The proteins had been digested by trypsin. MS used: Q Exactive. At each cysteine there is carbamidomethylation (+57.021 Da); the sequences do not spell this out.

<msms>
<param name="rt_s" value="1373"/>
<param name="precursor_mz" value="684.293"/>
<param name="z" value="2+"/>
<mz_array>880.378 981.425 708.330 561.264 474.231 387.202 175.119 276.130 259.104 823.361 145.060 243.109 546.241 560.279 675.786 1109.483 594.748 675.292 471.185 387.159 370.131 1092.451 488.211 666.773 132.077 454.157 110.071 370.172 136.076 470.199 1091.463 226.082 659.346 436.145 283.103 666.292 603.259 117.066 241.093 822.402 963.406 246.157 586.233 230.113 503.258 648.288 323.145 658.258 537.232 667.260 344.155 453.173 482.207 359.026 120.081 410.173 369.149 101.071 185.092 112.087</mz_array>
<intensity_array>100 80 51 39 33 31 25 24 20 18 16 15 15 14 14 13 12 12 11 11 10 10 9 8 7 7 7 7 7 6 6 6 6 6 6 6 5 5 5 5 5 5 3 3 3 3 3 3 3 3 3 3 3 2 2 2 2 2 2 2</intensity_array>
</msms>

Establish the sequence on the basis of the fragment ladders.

The neutral mass calculated from the precursor m/z 684.293 and charge 2+ is 1366.571 Da.

y ladder, starting at 19.018 for water plus a proton, read from the C-terminus:
y1 175.119: +156.101 = R
y3 387.202: +212.083 = a gap that may be D + P (this step gives no order)
y4 474.231: +87.029 = S
y5 561.264: +87.033 = S
y6 708.330: +147.066 = F
y7 823.361: +115.031 = D
y8 880.378: +57.017 = G
y9 981.425: +101.047 = T
y10 1109.483: +128.058 = Q
From: last y ion; to: whole peptide (MH+); difference: 258.10 = possibly E + E

b fragments, read from the N-terminus, starting with one proton (1.007):
b2 145.060: +144.053 = a gap that may be G + S (this step gives no order)
b3 259.104: +114.044 = N
b4 387.159: +128.055 = Q
b5 488.211: +101.052 = T

Sequence with mass gaps: <gap 144.053>NQTGDFSS<gap 212.083>R.

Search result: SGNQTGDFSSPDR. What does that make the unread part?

Gap 144.053 -> SG (144.053)
Gap 212.083 -> PD (212.080)
Its calculated mass is 1366.575 Da, and the precursor gives 1366.571.

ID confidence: 99%
Matched peaks:
ion	m/z
immonium Q	101.071
immonium R-NH3	112.087
a2	117.066
immonium F	120.081
b2	145.060
y1	175.119
internal SP	185.092
internal QT	230.113
b3-H2O	241.093
internal NQ	243.109
b3	259.104
internal NQT	344.155
b4-H2O	369.149
b4-NH3	370.131
y3-NH3	370.172
b4	387.159
y3	387.202
b5-H2O	470.199
b5-NH3	471.185
y4	474.231
y9-H2O++	482.207
b5	488.211
y10-H2O++	546.241
y5	561.264
y11-H2O++	603.259
p-H2O++	675.292
p-NH3++	675.786
y6	708.330
y7	823.361
y8	880.378
y9-H2O	963.406
y9	981.425
y10-H2O	1091.463
y10-NH3	1092.451
y10	1109.483